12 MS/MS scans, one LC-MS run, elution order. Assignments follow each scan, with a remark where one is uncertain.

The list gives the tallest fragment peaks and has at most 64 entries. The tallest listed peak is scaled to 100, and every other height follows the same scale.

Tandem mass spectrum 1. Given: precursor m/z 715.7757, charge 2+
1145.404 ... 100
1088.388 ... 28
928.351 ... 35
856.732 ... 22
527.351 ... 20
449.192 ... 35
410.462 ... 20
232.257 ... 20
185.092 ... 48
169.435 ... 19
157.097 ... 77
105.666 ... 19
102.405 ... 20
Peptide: SPTGC[Carbamidomethyl]SNYDC[Carbamidomethyl]NR
Estimated confidence: high
Theoretical neutral mass: 1429.5351 Da | Mass error: +1.2 ppm | From protein: Protein DD3-3 (TRIADDRAFT_11340, B3RUK9) | Precursor neutral mass: 1429.537 Da
Peak identities: 157.097 a2+, 185.092 b2+, 449.192 y3+, 928.351 y7+, 1088.388 y8+, 1145.404 y9+

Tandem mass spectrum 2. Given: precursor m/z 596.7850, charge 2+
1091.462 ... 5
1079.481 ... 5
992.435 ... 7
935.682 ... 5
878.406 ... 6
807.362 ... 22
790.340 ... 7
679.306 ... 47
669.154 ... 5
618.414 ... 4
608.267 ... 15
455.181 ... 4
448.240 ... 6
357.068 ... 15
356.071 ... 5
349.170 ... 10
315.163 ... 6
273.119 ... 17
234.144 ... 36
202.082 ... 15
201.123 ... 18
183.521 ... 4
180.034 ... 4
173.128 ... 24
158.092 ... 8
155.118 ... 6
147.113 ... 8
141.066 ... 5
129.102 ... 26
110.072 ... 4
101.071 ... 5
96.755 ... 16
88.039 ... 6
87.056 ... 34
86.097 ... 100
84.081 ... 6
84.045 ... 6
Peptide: LSNAQAC[Carbamidomethyl]VDSK
Estimated confidence: very high
Theoretical neutral mass: 1191.5554 Da | Mass error: +0.1 ppm | From protein: EXPERA domain-containing protein (TRIADDRAFT_23897, B3RUE6) | Precursor neutral mass: 1191.555 Da
Peak identities: 84.045 imm Q-NH3, 84.081 imm K-NH3, 86.097 imm L/I, 87.056 imm N, 88.039 imm D, 101.071 imm Q, 129.102 y1-H2O+, 147.113 y1+, 173.128 a2+, 201.123 b2+, 202.082 internal-SN, 234.144 y2+, 273.119 internal-SNA, 315.163 b3+, 349.170 y3+, 448.240 y4+, 608.267 y5+, 679.306 y6+, 790.340 y7-NH3+, 807.362 y7+, 878.406 y8+, 992.435 y9+, 1079.481 y10+

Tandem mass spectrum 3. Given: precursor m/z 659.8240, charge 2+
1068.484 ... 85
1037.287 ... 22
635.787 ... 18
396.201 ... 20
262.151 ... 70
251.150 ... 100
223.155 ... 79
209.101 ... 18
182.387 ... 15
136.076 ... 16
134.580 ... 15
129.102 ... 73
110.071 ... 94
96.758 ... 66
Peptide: HLYQLEASDSR
Estimated confidence: low
Precursor neutral mass: 1317.633 Da
Peak identities: 110.071 imm H, 136.076 imm Y, 223.155 a2+, 251.150 b2+, 262.151 y2+, 396.201 b3-H2O+, 1068.484 y9+

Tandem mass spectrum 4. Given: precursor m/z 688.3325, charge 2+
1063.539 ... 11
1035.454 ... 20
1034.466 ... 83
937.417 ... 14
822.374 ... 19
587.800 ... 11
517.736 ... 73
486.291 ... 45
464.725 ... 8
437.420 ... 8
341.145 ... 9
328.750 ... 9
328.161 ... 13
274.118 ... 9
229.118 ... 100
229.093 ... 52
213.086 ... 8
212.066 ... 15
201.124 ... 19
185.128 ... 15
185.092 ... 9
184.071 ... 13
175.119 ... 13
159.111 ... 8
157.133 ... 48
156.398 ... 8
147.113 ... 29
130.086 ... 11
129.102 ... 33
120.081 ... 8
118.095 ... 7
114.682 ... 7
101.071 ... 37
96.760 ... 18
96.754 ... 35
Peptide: LDLPDSEDSGTVK
Estimated confidence: high
Theoretical neutral mass: 1374.6515 Da | Mass error: -0.7 ppm | From protein: Platelet-derived growth factor (PDGF) family profile domain-containing protein (TRIADDRAFT_57372, B3RZ94) | Precursor neutral mass: 1374.650 Da
Peak identities: 129.102 y1-H2O+, 130.086 y1-NH3+, 147.113 y1+, 185.092 internal-PD-CO, 201.124 a2+, 213.086 internal-PD, 229.118 b2+, 517.736 y10++, 937.417 y9+, 1034.466 y10+

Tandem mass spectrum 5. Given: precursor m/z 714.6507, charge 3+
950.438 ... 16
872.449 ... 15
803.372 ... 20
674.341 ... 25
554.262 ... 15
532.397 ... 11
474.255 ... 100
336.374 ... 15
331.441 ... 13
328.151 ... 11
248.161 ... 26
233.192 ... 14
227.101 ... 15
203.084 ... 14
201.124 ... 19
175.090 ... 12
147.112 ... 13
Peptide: AMNQEKDLDM[Oxidation]FEAEPETK
Estimated confidence: moderate
Alternatives: AM[Oxidation]NQEKDLDMFEAEPETK - very low
These differ only in where the modification sits.
From protein: Retinol dehydrogenase 8 (TRIADDRAFT_63470, B3RJC7) | Precursor neutral mass: 2140.930 Da
Peak identities, assuming the first: 147.112 y1+, 175.090 a2+, 203.084 b2+, 227.101 internal-EP, 248.161 y2+, 328.151 internal-PET, 474.255 y4+, 674.341 y6+, 803.372 y7+, 950.438 y8+

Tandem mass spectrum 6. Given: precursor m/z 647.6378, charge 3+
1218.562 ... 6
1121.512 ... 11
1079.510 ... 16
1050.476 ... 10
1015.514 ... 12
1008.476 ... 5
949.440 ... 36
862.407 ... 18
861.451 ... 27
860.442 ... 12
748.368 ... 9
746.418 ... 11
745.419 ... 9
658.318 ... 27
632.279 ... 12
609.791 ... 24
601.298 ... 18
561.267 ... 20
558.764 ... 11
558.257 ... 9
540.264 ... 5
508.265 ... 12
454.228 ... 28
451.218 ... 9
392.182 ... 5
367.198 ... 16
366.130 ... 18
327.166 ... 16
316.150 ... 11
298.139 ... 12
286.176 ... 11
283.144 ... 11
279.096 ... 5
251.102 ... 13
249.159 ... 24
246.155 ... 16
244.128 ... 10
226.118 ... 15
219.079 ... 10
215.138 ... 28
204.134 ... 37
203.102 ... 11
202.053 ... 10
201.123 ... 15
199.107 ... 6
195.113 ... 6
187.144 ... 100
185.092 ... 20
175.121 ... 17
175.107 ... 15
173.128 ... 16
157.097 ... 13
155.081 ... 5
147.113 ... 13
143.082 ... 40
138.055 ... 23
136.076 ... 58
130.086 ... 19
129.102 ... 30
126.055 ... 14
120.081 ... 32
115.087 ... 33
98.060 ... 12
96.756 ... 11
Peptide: LSDYFPPPYKNDEEAR
Estimated confidence: high
Theoretical neutral mass: 1939.8952 Da | Mass error: -1.9 ppm | From protein: Cytochrome c1, heme protein, mitochondrial (TRIADDRAFT_37081, B3RJF4) | Precursor neutral mass: 1939.892 Da
Peak identities: 120.081 imm F, 136.076 imm Y, 173.128 a2+, 175.121 y1+, 201.123 b2+, 246.155 y2+, 298.139 b3-H2O+, 316.150 b3+, 366.130 internal-SDY, 561.267 y9++, 609.791 y10++, 658.318 y11++, 1121.512 y9+, 1218.562 y10+
Likely interfering peptide: AATTSNFFSYGK/2 at m/z 647.31, with 143.082 b2+, 147.113 y1+, 204.134 y2+, 244.128 b3+, 367.198 y3+, 454.228 y4+, 601.298 y5+, 748.368 y6+, 862.407 y7+, 949.440 y8+

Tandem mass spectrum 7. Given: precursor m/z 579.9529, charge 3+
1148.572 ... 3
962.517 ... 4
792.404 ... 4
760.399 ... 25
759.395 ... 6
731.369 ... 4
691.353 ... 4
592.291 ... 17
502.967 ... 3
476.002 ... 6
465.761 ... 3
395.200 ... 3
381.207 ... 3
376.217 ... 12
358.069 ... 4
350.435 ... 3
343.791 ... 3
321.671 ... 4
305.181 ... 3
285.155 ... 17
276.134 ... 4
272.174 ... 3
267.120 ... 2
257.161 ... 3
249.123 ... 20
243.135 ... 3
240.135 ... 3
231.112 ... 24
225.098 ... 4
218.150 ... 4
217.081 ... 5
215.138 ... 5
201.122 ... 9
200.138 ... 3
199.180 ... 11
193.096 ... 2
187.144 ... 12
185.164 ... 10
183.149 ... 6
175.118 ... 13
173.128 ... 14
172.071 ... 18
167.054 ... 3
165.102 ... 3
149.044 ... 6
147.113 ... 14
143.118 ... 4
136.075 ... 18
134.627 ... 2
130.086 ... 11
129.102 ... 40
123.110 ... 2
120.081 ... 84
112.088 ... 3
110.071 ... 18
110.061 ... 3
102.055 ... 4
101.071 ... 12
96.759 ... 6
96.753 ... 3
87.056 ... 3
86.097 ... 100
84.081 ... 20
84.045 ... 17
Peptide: EFFQSHGLTVTDASAK
Estimated confidence: very high
Theoretical neutral mass: 1736.8370 Da | Mass error: -0.1 ppm | From protein: Arf-GAP domain-containing protein (TRIADDRAFT_64381, B3SC19) | Precursor neutral mass: 1736.837 Da
Peak identities: 84.045 imm E-H2O, 84.081 imm K-NH3, 86.097 imm L/I, 101.071 imm Q, 102.055 a1+, 110.071 imm H, 120.081 imm F, 129.102 y1-H2O+, 130.086 y1-NH3+, 147.113 y1+, 187.144 internal-LT-CO, 200.138 y2-H2O+, 201.122 y2-NH3+, 215.138 internal-LT, 217.081 internal-TD, 218.150 y2+, 225.098 internal-SH, 249.123 a2+, 276.134 internal-FQ, 305.181 y3+, 376.217 y4+, 395.200 internal-SHGL, 592.291 y6+, 691.353 y7+, 731.369 y14++, 792.404 y8+, 962.517 y10+

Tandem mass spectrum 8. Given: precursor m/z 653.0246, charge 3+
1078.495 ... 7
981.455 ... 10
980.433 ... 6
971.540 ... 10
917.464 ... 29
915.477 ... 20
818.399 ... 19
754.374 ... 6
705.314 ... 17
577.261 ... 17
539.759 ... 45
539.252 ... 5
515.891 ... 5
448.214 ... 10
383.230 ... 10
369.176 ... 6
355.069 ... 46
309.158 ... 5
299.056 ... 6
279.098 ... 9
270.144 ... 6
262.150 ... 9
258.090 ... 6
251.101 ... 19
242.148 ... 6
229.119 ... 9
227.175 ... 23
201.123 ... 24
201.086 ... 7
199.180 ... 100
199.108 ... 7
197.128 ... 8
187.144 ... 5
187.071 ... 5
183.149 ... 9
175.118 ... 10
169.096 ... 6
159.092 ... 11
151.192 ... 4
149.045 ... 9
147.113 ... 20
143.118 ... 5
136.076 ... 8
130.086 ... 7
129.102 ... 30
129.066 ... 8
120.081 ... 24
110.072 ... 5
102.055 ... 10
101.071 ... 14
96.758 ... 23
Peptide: IISSIPTQTVVLQEGESR
Estimated confidence: high
Theoretical neutral mass: 1956.0528 Da | Mass error: -0.4 ppm | From protein: Ig-like domain-containing protein (TRIADDRAFT_55979, B3RTM6) | Precursor neutral mass: 1956.052 Da
Peak identities: 101.071 imm Q, 102.055 imm E, 175.118 y1+, 199.180 a2+, 227.175 b2+, 262.150 y2+, 383.230 b4-H2O+, 448.214 y4+, 577.261 y5+, 705.314 y6+, 818.399 y7+, 917.464 y8+

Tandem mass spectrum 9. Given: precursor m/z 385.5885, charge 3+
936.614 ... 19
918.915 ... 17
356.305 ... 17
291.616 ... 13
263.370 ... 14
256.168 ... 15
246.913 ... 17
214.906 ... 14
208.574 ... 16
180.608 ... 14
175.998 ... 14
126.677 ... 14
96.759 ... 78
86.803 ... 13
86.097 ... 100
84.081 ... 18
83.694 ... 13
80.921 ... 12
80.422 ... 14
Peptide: LAATGIAAILLK
Estimated confidence: low
Precursor neutral mass: 1153.744 Da
Peak identities: 84.081 imm K-NH3, 86.097 imm L/I, 256.168 b3+

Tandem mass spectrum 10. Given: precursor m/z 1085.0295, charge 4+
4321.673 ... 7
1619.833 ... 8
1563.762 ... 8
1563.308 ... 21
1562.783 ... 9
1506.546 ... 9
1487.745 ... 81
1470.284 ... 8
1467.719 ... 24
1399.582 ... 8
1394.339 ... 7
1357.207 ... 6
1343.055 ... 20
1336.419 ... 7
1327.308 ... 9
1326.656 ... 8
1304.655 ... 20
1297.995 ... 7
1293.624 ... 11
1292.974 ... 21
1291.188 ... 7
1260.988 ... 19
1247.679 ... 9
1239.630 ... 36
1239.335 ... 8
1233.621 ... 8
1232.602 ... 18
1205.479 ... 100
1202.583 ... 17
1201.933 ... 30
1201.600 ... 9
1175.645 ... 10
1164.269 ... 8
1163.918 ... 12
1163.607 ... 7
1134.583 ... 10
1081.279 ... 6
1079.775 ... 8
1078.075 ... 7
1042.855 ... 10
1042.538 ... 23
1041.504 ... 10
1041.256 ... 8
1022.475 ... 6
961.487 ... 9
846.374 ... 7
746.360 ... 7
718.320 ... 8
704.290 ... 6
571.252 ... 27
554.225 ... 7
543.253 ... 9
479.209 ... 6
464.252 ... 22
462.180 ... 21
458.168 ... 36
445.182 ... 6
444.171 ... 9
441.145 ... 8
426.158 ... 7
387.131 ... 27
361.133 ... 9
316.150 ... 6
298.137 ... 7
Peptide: ASSDTC[Carbamidomethyl]LDSYIWDIESPNKPDLTLKPASPLVC[Carbamidomethyl]LEYNPK
Estimated confidence: high
Theoretical neutral mass: 4336.0919 Da | Mass error: -0.7 ppm | From protein: Uncharacterized protein (TRIADDRAFT_20628, B3RPX3) | Precursor neutral mass: 4336.089 Da
Peak identities: 361.133 b4+, 444.171 b5-H2O+, 462.180 b5+, 746.360 y6-NH3+, 1078.075 y19++, 1201.600 y31+++, 1201.933 y31+++ iso1, 1247.679 y22++, 1291.188 y23++, 1327.308 b35+++, 1399.582 b12+, 1487.745 y13+, 1562.783 y27++

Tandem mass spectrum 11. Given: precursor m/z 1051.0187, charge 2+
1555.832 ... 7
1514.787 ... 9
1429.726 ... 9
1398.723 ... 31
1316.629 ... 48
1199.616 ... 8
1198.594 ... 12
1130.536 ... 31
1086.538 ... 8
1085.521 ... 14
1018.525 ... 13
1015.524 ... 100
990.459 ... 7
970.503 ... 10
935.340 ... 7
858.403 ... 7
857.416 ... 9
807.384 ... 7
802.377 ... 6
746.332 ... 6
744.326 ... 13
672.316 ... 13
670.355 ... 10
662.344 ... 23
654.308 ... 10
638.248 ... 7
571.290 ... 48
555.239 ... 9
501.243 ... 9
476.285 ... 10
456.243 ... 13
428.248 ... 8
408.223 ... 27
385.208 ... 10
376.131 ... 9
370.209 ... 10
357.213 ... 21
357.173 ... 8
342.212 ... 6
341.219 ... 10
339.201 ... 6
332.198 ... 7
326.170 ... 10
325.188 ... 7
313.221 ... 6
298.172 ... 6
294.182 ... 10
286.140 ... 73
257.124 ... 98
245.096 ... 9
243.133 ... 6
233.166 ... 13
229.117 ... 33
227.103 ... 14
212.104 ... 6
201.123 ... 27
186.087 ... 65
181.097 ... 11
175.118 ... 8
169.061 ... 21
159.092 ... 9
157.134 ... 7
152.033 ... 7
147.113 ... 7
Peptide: DLGVASELWDPTFVYNFK
Estimated confidence: very high
Theoretical neutral mass: 2100.0204 Da | Mass error: +1.2 ppm | From protein: Mitochondrial genome maintenance protein MGM101 (TRIADDRAFT_55661, B3RVI1) | Precursor neutral mass: 2100.023 Da
Peak identities: 147.113 y1+, 159.092 imm W, 201.123 a2+, 229.117 b2+, 243.133 internal-EL, 286.140 b3+, 294.182 y2+, 341.219 internal-LGVA, 357.213 a4+, 385.208 b4+, 408.223 y3+, 428.248 a5+, 456.243 b5+, 571.290 y4+, 654.308 b7-H2O+, 670.355 y5+, 672.316 b7+, 1015.524 y8+, 1316.629 y10+, 1429.726 y11+

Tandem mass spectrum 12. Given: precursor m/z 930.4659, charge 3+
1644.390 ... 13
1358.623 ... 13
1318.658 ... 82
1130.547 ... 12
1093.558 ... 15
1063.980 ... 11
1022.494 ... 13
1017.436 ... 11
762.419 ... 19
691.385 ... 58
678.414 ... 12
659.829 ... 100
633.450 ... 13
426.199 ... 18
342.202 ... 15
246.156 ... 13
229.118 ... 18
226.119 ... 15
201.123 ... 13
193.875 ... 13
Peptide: DILNSLDDMILDIPGAAEMAGQFIAR
Estimated confidence: high
Theoretical neutral mass: 2788.3776 Da | Mass error: -0.6 ppm | From protein: MI domain-containing protein (TRIADDRAFT_64126, B3S3I2) | Precursor neutral mass: 2788.376 Da
Peak identities: 201.123 a2+, 226.119 internal-PGA, 229.118 b2+, 246.156 y2+, 342.202 b3+, 426.199 internal-PGAAE, 659.829 y13++, 691.385 y6+, 762.419 y7+, 1017.436 b9+, 1022.494 y9+, 1093.558 y10+, 1130.547 b10+, 1318.658 y13+

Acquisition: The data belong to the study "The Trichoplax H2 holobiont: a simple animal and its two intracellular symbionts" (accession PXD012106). Species of origin: Trichoplax sp. H2. Conditions of this sample: material: whole animals. Digestion: trypsin. Precursors were fragmented using HCD; instrument: Q Exactive.